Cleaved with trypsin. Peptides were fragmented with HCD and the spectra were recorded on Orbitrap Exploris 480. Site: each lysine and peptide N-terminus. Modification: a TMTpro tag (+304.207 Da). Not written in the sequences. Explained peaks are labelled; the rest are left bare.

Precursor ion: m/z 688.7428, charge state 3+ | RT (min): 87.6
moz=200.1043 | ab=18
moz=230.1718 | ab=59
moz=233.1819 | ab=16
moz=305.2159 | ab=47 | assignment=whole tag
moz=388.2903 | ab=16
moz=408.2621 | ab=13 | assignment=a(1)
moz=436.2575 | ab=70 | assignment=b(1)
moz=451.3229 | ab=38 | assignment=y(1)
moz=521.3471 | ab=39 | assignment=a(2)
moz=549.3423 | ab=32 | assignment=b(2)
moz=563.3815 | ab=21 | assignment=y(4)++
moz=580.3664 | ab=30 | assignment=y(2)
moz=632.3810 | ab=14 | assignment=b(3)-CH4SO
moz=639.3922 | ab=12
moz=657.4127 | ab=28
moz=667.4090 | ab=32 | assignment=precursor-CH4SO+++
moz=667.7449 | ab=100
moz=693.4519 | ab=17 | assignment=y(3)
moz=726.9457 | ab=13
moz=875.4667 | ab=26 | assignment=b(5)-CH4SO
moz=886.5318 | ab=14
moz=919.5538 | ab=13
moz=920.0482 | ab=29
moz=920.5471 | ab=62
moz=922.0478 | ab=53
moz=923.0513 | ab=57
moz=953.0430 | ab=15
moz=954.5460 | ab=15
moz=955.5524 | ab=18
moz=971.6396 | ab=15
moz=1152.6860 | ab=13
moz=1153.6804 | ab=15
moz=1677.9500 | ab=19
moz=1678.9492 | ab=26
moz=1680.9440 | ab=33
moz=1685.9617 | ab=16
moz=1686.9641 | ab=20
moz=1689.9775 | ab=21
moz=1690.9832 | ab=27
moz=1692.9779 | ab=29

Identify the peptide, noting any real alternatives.
MIM[+15.9949]QDKLEK (secure)

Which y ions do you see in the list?
y1, y2, y3 and y4.